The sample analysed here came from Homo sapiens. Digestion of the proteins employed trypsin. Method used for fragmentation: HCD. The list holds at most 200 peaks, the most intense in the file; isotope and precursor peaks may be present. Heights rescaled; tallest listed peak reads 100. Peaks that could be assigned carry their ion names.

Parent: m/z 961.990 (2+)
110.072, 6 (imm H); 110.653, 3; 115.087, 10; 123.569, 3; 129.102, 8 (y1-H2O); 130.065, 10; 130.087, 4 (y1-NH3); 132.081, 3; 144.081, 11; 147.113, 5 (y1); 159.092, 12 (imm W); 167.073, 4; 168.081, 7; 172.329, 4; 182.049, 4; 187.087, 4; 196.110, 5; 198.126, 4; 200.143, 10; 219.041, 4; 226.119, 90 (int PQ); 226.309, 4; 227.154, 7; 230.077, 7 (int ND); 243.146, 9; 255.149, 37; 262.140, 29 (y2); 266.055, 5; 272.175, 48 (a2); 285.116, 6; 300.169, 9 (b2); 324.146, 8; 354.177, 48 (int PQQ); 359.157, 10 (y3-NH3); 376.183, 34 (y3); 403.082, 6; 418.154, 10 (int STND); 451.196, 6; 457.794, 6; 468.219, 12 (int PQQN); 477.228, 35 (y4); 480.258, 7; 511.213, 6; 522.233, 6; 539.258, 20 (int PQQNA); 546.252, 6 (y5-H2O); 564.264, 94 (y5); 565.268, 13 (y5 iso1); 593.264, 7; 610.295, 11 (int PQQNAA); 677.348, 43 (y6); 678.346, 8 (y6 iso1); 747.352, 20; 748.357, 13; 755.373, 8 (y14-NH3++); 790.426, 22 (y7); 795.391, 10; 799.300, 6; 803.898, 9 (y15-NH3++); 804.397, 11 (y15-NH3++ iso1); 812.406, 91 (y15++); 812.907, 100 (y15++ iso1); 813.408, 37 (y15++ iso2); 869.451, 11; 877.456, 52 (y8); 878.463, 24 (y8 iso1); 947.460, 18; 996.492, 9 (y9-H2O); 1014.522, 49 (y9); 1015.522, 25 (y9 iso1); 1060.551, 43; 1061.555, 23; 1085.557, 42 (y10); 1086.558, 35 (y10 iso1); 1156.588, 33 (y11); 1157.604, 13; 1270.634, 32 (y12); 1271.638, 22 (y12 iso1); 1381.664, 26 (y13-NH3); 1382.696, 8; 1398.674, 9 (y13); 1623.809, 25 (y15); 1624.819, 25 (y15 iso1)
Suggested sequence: WLPQQNAAHSLLSTNDK, 99%
Mods: none
Molecular formula: C84H131N25O27
Monoisotopic mass: 1921.9646 Da
Share of listed intensity explained: 77%
Bonds covered: 14 of 16
Protein: Serine/threonine-protein phosphatase 2A 55 kDa regulatory subunit B gamma isoform (PPP2R2C, Q9Y2T4)
Taxon: Homo sapiens
Observed mass: 1921.965 Da